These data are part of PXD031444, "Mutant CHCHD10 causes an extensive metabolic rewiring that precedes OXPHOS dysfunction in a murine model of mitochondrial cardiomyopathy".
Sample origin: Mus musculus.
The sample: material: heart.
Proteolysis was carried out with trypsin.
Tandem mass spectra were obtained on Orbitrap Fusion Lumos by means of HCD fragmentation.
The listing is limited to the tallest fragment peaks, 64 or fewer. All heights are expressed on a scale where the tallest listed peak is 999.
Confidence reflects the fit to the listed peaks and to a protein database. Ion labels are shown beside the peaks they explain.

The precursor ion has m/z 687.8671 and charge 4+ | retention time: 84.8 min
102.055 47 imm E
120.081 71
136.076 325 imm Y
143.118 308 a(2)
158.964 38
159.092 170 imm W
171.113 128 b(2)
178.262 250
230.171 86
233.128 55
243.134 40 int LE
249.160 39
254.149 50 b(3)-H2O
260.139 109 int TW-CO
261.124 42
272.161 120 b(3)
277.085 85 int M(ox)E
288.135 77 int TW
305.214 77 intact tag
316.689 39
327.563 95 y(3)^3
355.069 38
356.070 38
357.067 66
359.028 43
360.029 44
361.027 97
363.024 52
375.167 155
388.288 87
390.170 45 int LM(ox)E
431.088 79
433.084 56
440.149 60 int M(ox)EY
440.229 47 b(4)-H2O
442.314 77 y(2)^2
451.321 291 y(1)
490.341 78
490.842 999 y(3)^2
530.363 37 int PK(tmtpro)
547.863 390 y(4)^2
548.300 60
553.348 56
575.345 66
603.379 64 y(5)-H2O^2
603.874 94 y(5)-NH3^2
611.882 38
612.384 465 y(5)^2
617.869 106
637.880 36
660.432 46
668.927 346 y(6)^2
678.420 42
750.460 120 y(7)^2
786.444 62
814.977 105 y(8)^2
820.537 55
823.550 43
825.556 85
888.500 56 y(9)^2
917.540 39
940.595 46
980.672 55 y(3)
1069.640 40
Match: GITWGEDTLM(ox)EYLENPK(tmtpro)K(tmtpro)
Est. probability: 0.99
Calculated mass: 2747.4337 Da; Matched intensity: 68%; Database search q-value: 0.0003; Source protein: Cytochrome c, somatic (Cycs, P62897); Protein positions: 57-74; Organism: Mus musculus; Measured neutral mass: 2747.439 Da